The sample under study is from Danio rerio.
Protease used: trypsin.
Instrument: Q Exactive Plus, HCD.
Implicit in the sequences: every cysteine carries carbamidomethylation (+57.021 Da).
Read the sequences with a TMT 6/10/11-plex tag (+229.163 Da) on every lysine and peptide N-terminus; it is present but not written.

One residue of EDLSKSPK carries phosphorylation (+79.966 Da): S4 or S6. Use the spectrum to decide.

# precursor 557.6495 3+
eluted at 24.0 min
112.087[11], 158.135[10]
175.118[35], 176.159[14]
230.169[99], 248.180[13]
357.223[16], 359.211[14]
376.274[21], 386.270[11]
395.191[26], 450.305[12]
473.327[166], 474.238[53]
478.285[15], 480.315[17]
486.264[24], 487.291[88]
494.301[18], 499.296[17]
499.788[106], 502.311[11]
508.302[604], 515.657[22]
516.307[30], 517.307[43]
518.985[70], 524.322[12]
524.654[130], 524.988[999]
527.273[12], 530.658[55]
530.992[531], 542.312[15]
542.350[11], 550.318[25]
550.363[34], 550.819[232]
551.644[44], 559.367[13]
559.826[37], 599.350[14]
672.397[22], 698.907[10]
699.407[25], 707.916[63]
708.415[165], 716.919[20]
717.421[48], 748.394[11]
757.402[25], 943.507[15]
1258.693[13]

There is a fit between y4²⁺ at 499.296 and b5²⁺ at 516.307 and S6, and none between y4²⁺ at 499.296 and b5²⁺ at 516.307 and S4. With the modification at S6, the peptide reads EDLSKS[Phospho]PK.

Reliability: 0.99
Fragment ions: {"230.169": "whole tag", "359.211": "b1", "376.274": "y1", "450.305": "y4-H3PO4²⁺", "473.327": "y2", "474.238": "b2", "499.296": "y4²⁺", "516.307": "b5²⁺", "524.988": "prec-H3PO4³⁺", "542.350": "y3-H3PO4", "550.363": "y6-H3PO4²⁺", "550.819": "b6-H3PO4²⁺", "551.644": "prec-H2O³⁺", "599.350": "y6²⁺"}